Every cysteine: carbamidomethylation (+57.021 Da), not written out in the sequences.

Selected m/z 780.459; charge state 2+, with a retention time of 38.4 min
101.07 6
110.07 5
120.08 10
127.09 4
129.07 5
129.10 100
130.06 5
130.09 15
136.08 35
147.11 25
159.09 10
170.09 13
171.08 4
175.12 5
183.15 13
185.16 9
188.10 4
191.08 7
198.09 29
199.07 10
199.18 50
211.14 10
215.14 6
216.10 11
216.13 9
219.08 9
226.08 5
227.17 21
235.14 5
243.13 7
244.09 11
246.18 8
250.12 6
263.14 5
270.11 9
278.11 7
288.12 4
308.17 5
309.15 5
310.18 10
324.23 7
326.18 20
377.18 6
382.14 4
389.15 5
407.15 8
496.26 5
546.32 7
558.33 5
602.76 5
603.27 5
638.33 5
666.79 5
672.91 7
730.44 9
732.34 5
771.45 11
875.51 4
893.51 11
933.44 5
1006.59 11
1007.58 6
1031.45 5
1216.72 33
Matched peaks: 147.11 is y1; 246.18 is y2; 546.32 is y5; 730.44 is y7; 893.51 is y8; 1006.59 is y9; 1216.72 is y11; 672.91 is y12^2+; 216.10 is b2; 129.10 is y1-H2O; 130.09 is y1-NH3; 198.09 is b2-H2O; 199.07 is b2-NH3; 326.18 is b3-H2O; 101.07 is a1; 188.10 is a2; 771.45 is parent-H2O^2+; 324.23 is internal PIL; 558.33 is internal PILYA; 136.08 is Y immonium
Candidate: QSKPILYALSNVVK (0.99)
Molecular formula: C72H122N18O20
Theoretical neutral mass: 1558.9083 Da
Explained intensity: 51%
Precursor neutral mass: 1558.903 Da
Residues whose order the peaks leave open: Q1-S2, P4-I5, A8-L9, S10-V12

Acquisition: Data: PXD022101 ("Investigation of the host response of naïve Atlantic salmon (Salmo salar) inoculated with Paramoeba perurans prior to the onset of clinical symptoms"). This one is from Salmo salar. Conditions of this sample: material: blood serum. The proteins were cleaved with trypsin. Setup: Q Exactive, HCD.